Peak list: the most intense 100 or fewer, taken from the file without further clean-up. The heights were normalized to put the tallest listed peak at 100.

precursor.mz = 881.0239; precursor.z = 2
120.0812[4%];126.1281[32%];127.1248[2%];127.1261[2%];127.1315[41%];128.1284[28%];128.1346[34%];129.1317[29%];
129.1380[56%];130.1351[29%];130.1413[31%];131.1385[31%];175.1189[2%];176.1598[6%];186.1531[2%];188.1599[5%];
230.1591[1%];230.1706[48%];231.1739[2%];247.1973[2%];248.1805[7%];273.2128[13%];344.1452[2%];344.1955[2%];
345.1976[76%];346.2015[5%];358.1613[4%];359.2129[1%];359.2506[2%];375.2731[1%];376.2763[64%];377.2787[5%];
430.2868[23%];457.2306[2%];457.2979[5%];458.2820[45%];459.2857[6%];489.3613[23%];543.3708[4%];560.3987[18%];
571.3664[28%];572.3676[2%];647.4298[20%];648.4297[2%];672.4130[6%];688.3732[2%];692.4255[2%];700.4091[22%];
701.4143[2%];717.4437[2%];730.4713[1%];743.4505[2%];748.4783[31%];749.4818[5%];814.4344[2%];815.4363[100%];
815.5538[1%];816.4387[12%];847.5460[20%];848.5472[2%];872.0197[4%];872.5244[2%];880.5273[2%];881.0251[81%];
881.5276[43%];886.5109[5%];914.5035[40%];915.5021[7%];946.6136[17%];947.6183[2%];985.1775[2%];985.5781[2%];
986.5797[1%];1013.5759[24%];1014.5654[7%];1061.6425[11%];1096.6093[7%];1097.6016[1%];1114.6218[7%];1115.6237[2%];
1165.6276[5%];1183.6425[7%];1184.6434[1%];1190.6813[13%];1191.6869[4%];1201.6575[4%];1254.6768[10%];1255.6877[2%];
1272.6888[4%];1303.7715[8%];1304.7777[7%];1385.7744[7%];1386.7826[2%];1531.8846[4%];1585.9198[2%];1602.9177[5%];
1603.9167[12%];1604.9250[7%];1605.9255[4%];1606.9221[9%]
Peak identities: 376.28 is y1+ +K(+229.16); 489.36 is y2+ +I; 560.40 is y3+ +A; 647.43 is y4+ +S; 748.48 is y5+ +T; 847.55 is y6+ +V; 946.61 is y7+ +V; 1061.64 is y8+ +D; 1190.68 is y9+ +E; 1303.77 is y10+ +L; 345.20 is b1+ +(+229.16)-D; 458.28 is b2+ +I; 571.37 is b3+ +L; 700.41 is b4+ +E; 815.44 is b5+ +D; 914.50 is b6+ +V; 1013.58 is b7+ +V; 1114.62 is b8+ +T; 1201.66 is b9+ +S; 1272.69 is b10+ +A; 1385.77 is b11+ +I; 359.25 is y1-NH3+; 730.47 is y5-H2O+; 1096.61 is b8-H2O+; 1183.64 is b9-H2O+; 1254.68 is b10-H2O+; 430.29 is a2+; 543.37 is a3+; 672.41 is a4+; 886.51 is a6+; 985.58 is a7+; 872.02 is prec-H2O++; 881.03 is prec++; 344.15 is int(EDV); 358.16 is int(LED); 457.23 is int(LEDV); 230.17 is whole tag; 126.13 is reporter; 127.12 is reporter; 127.13 is reporter; 127.13 is reporter; 128.13 is reporter; 128.13 is reporter; 129.13 is reporter; 129.14 is reporter; 130.14 is reporter; 130.14 is reporter; 131.14 is reporter; 231.17 is whole tag M+1; 346.20 is b1+ M+1; 377.28 is y1+ M+1; 459.29 is b2+ M+1; 572.37 is b3+ M+1; 648.43 is y4+ M+1; 701.41 is b4+ M+1; 749.48 is y5+ M+1; 816.44 is b5+ M+1; 848.55 is y6+ M+1; 872.52 is prec-H2O++ M+1; 881.53 is prec++ M+1; 915.50 is b6+ M+1; 947.62 is y7+ M+1; 986.58 is a7+ M+1; 1115.62 is b8+ M+1; 1184.64 is b9-H2O+ M+1; 1191.69 is y9+ M+1; 1255.69 is b10-H2O+ M+1; 1304.78 is y10+ M+1; 1386.78 is b11+ M+1
Shortlist:
* (+229.16)-DILEDVVTSAIK(+229.16) (prob. 0.99)
Formula: C73[13C]8H139N15[15N]2O25
Error: -0.3 ppm
Matched intensity: 91%
Backbone bonds with an ion: 11 of 11
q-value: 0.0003
Protein match: Brefeldin A-inhibited guanine nucleotide-exchange protein 2 (ARFGEF2, Q9Y6D5)
Protein positions: 291-302
Observed mass: 1760.033 Da

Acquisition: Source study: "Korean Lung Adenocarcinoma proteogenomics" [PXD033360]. Sample origin: Homo sapiens. Sample conditions: material: lung tissue; clinical group: never-smoker lung adenocarcinoma without EGFR or ALK alteration; extract: tryptic peptides, high-pH reversed-phase fraction, global proteome; fraction: 20. Digested with trypsin. Fragmentation by HCD; spectra measured on Q Exactive.